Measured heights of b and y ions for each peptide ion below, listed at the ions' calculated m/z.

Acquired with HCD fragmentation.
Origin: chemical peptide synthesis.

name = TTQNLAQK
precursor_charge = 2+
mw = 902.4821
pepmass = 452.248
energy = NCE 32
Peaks
{147.113, 59} [y1]
{203.103, 37} [b2]
{346.208, 51} [y3]
{573.336, 75} [y5]
{701.394, 100} [y6]

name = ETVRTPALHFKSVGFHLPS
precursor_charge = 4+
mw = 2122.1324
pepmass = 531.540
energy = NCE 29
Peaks
{106.050, 6} [y1]
{203.103, 100} [y2]
{231.098, 1} [b2]
{316.187, 6} [y3]
{378.206, 15} [b7^2+]
{419.224, 3} [y11^3+]
{456.919, 1} [y12^3+]
{486.267, 2} [b4]
{486.269, 2} [y9^2+]
{503.277, 13} [b9^2+]
{512.949, 2} [y14^3+]
{559.803, 1} [y10^2+]
{576.812, 2} [b10^2+]
{587.315, 2} [b5]
{598.665, 1} [y16^3+]
{600.314, 2} [y5]
{603.325, 33} [b16^3+]
{628.333, 5} [y11^2+]
{631.688, 15} [y17^3+]
{640.859, 2} [b11^2+]
{641.020, 23} [b17^3+]
{657.336, 4} [y6]
{665.371, 3} [y18^3+]
{673.371, 3} [b18^3+]
{684.367, 2} [b6]
{684.375, 2} [b12^2+]
{684.875, 3} [y12^2+]
{720.393, 2} [y13^2+]
{755.405, 3} [b7]
{756.404, 1} [y7]
{768.920, 2} [y14^2+]
{835.954, 3} [b15^2+]
{868.489, 4} [b8]
{904.484, 2} [b16^2+]

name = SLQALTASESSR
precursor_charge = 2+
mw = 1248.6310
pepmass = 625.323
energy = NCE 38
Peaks
{175.119, 42} [y1]
{201.123, 65} [b2]
{262.151, 7} [y2]
{329.182, 41} [b3]
{349.183, 23} [y3]
{400.219, 24} [b4]
{478.226, 8} [y4]
{565.258, 37} [y5]
{636.295, 47} [y6]
{737.342, 100} [y7]
{850.427, 60} [y8]
{921.464, 65} [y9]
{1049.522, 19} [y10]

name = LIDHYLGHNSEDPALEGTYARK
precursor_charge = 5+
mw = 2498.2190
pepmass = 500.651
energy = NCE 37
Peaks
{147.113, 11} [y1]
{152.111, 1} [y2^2+]
{227.175, 9} [b2]
{240.134, 3} [b4^2+]
{269.161, 14} [y4^2+]
{303.214, 9} [y2]
{319.685, 10} [y5^2+]
{342.202, 4} [b3]
{348.195, 16} [y6^2+]
{369.205, 7} [y10^3+]
{374.251, 45} [y3]
{412.717, 15} [y7^2+]
{427.207, 2} [b11^3+]
{465.549, 3} [b12^3+]
{469.259, 17} [y8^2+]
{475.248, 13} [b8^2+]
{479.261, 12} [b4]
{504.777, 6} [y9^2+]
{532.270, 18} [b9^2+]
{537.314, 51} [y4]
{553.304, 12} [y10^2+]
{575.786, 10} [b10^2+]
{638.362, 20} [y5]
{642.325, 13} [b5]
{695.383, 100} [y6]
{697.820, 88} [b12^2+]
{746.347, 6} [b13^2+]
{755.409, 5} [b6]
{781.865, 4} [b14^2+]
{812.430, 7} [b7]
{824.426, 61} [y7]
{937.510, 16} [y8]
{949.489, 4} [b8]
{1008.547, 5} [y9]
{1063.532, 1} [b9]
{1105.600, 2} [y10]

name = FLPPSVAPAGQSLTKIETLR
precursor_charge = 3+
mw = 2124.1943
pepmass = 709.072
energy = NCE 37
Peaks
{175.119, 22} [y1]
{261.160, 13} [b2]
{288.203, 3} [y2]
{380.240, 8} [y6^2+]
{389.251, 15} [y3]
{430.764, 6} [y7^2+]
{487.306, 4} [y8^2+]
{518.293, 31} [y4]
{530.822, 8} [y9^2+]
{594.851, 2} [y10^2+]
{623.362, 16} [y11^2+]
{631.377, 54} [y5]
{658.880, 10} [y12^2+]
{707.407, 100} [y13^2+]
{742.925, 57} [y14^2+]
{747.919, 2} [b15^2+]
{759.472, 33} [y6]
{792.459, 10} [y15^2+]
{835.975, 15} [y16^2+]
{860.520, 54} [y7]
{884.502, 18} [y17^2+]
{933.028, 17} [y18^2+]
{973.604, 16} [y8]
{1060.636, 28} [y9]
{1065.573, 2} [b11]
{1188.695, 5} [y10]
{1245.716, 11} [y11]
{1316.753, 11} [y12]
{1413.806, 47} [y13]
{1484.843, 9} [y14]